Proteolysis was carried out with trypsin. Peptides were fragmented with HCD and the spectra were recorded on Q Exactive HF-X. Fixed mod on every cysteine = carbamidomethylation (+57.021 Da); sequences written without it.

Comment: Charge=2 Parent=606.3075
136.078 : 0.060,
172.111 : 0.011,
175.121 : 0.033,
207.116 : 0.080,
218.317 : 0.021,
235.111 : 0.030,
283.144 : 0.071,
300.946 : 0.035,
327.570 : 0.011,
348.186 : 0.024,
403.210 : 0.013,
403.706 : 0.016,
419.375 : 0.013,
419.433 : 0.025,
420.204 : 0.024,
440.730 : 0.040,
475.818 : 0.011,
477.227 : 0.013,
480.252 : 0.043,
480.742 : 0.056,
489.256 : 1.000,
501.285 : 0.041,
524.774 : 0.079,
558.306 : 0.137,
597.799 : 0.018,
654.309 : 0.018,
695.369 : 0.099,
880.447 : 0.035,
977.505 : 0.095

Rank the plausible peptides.
YAPGQHGPTQR - 0.99

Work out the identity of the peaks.
175.121  y(1)
501.285  y(4)
558.306  y(5)
695.369  y(6)
348.186  y(6)++
880.447  y(8)
440.730  y(8)++
977.505  y(9)
489.256  y(9)++
524.774  y(10)++
235.111  b(2)
654.309  b(6)
403.210  y(7)-H2O++
403.706  y(7)-NH3++
480.252  y(9)-H2O++
480.742  y(9)-NH3++
207.116  a(2)
597.799  p-NH3++
283.144  internal PGQ
420.204  internal PGQH
477.227  internal PGQHG
136.078  imm. Y

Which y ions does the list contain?
y1, y4, y5, y6, y8, y9 and y10.